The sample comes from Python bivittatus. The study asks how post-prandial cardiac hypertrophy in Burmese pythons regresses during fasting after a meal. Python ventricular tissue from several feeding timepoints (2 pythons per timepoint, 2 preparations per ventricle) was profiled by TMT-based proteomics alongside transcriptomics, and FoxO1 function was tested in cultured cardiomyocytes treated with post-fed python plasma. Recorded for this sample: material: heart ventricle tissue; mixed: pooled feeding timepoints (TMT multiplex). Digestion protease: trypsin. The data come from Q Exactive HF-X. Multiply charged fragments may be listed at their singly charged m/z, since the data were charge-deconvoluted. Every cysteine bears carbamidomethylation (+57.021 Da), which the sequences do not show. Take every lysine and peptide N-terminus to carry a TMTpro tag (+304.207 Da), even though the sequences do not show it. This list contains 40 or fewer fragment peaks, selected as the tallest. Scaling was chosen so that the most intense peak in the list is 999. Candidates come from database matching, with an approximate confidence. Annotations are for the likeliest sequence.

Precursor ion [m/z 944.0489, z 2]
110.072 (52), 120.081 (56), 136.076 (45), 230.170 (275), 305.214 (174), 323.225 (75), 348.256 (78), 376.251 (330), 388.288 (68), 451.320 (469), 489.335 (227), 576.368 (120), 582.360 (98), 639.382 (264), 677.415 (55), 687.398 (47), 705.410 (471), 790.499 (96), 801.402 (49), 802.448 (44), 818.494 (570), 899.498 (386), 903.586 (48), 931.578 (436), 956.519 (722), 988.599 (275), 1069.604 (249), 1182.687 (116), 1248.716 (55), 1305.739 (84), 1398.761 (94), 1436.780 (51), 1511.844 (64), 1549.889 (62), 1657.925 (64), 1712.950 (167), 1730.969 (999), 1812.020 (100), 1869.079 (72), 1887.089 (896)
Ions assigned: 451.320 y1 +K; 582.360 y2 +M; 639.382 y3 +G; 802.448 y4 +Y; 899.498 y5 +P; 956.519 y6 +G; 1069.604 y7 +L; 1182.687 y8 +L; 1398.761 y10 +SE; 1511.844 y11 +L; 376.251 b1 +A; 489.335 b2 +L; 576.368 b3 +S; 705.410 b4 +E; 818.494 b5 +L; 931.578 b6 +L; 988.599 b7 +G; 1248.716 b9 +PY; 1305.739 b10 +G; 1436.780 b11 +M; 687.398 b4-H2O; 348.256 a1; 677.415 a4; 790.499 a5; 903.586 a6; 1887.089 precursor; 136.076 imm. Y; 305.214 cleaved tag
Leading candidate: ALSELLGPYGMK (very strong)
Modified residues: only the fixed ones | Calculated mass: 1886.0833 Da | Mass error: -0.0 ppm | Backbone bonds with an ion: 11 of 11 | Protein match: Nck-associated protein 1 (NCKAP1, A0A9F5IF59) | Protein's organism: Python bivittatus | Measured neutral mass: 1886.083 Da